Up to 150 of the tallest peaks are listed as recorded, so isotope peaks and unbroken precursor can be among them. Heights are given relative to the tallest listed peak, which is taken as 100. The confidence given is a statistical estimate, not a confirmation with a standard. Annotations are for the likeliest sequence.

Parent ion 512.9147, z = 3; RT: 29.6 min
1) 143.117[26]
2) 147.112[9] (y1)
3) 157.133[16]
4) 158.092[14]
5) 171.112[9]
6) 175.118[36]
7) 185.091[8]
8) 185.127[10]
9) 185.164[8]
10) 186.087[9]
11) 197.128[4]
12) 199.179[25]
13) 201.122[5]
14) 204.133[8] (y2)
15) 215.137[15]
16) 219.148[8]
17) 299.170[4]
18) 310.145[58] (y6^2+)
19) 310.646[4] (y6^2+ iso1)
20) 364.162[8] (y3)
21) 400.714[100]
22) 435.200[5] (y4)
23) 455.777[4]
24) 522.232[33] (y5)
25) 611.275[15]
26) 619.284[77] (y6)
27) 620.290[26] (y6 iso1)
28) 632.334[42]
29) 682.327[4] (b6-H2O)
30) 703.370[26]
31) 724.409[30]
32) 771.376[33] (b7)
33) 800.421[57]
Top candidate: QYHVTAAFPSAC(+57.02)GK (prob. 0.99)
PTMs: carbamidomethylation on C12 | Chemical formula: C68H101N19O20S | Theoretical neutral mass: 1535.7191 Da | Cleavages seen: 7 of 13 | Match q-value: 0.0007 | Neutral mass: 1535.722 Da | Residues whose order the peaks leave open: Q1-A7

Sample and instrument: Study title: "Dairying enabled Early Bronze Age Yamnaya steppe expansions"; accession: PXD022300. Digestion was done with trypsin. The instrument in this experiment was Q Exactive HF.